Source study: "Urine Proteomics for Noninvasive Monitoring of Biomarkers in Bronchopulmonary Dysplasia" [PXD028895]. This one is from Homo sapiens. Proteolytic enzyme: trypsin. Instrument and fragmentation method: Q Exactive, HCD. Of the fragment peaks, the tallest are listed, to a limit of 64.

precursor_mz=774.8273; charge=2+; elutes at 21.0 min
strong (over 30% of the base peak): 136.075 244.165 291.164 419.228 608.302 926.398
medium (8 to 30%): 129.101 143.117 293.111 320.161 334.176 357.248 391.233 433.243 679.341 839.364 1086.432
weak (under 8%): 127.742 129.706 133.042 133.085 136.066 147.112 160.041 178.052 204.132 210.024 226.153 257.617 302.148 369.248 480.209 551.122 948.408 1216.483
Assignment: GLYEC(+57.02)SC(+57.02)APGYSGK (99%)
Mods: carbamidomethylation on C5 and carbamidomethylation on C7
Bond coverage: 9 of 13
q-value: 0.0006
Measured neutral mass: 1547.640 Da
Specificity: one end was not made by the enzyme
Order not shown by the fragments: G1-Y3, P9-Y11
Peak annotations: y1-H2O at 129.101, immonium C(cam) at 133.042, immonium Y at 136.075, a2 at 143.117, y1 at 147.112, y2 at 204.132, y3 at 291.164, internal YE at 293.111, b3 at 334.176, y6 at 608.302, y7 at 679.341, y8 at 839.364, y9 at 926.398, y10 at 1086.432